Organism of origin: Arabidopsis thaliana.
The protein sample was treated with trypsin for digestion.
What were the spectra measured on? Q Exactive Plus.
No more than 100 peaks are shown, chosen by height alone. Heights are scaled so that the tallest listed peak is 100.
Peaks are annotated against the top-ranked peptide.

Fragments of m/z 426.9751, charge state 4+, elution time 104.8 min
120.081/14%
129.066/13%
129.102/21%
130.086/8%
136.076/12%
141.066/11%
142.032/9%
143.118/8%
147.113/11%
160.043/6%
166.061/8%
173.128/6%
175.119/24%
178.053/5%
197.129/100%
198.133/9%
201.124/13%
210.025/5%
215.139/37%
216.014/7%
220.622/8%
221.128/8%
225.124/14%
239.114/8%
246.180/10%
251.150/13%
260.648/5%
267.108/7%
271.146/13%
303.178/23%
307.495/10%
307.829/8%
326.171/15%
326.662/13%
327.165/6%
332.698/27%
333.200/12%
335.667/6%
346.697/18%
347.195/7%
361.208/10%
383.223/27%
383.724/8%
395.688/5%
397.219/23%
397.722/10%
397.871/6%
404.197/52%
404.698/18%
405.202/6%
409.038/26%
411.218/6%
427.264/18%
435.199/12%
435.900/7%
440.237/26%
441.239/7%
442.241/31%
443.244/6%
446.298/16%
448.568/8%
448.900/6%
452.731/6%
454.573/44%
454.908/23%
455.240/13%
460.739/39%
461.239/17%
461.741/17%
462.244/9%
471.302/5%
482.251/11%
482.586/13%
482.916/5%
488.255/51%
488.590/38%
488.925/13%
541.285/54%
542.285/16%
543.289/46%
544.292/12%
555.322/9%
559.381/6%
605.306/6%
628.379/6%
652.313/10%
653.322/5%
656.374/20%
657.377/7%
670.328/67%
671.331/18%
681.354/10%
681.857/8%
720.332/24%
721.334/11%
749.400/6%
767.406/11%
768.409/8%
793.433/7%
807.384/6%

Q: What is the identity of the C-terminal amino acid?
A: Arginine (R)

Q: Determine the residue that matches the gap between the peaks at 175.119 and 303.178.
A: The gap amounts to 128.059; the matching residue is glutamine (Q) at residue mass 128.059.

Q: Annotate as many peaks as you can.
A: y1 (175.119); a2 (215.139); y3++ (220.622); b2-H2O (225.124); int(TH) (239.114); int(IH) (251.150); int(HE) (267.108); y4++ (271.146); y2 (303.178); y7+++ (307.495); y7+++ M+1 (307.829); b3-H2O (326.171); y5-H2O++ (326.662); y5-H2O++ M+1 (327.165); y5++ (335.667); y9+++ (397.871); y6++ (404.197); y6++ M+1 (404.698); y6++ M+2 (405.202); y3 (440.237); y3 M+1 (441.239); int(GLRD) (442.241); int(GLRD) M+1 (443.244); y11+++ (454.573); y11+++ M+1 (454.908); y11+++ M+2 (455.240); y7++ (460.739); y7++ M+1 (461.239); y7++ M+2 (461.741); y7++ M+3 (462.244); y12+++ (488.255); y12+++ M+1 (488.590); y12+++ M+2 (488.925); y4 (541.285); y4 M+1 (542.285); y5-H2O (652.313); y5-H2O M+1 (653.322); y5 (670.328); y5 M+1 (671.331); y11++ (681.354); y11++ M+1 (681.857); b7-H2O (767.406); b7-H2O M+1 (768.409); y6 (807.384)

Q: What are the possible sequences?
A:
* ELTGLRDIHETHQR [almost certain]

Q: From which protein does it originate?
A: COP1-interactive protein 1 (CIP1, F4JZY1), residues 749 to 762; number of other genes with the same peptide: 4.

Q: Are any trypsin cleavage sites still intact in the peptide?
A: Missed cleavage count: 1; located after R6.

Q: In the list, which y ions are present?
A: y1, y2, y3, y4, y5, y6, y7, y9, y11 and y12.